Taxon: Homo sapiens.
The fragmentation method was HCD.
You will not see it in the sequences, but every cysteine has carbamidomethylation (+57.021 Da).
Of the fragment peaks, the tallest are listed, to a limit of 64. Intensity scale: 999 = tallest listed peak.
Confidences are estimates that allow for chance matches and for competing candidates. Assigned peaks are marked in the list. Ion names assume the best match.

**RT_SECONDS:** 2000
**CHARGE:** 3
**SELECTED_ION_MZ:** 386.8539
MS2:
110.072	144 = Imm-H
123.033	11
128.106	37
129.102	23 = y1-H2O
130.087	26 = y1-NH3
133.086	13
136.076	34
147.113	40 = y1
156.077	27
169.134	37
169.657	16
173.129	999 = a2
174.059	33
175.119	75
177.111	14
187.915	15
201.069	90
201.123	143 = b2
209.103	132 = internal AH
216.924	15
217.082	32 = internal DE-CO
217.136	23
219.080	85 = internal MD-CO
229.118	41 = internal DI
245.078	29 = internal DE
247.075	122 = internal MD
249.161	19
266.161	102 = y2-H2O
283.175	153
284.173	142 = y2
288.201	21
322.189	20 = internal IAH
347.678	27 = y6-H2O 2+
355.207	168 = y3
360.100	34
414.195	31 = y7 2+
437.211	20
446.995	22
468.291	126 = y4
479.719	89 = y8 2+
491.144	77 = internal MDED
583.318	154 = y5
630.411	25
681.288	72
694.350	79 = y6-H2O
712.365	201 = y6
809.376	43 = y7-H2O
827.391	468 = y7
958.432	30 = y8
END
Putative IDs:
  SLMDEDIAHK (high)
Theoretical neutral mass: 1157.5387 Da
Mass error: +1.0 ppm
Species: Homo sapiens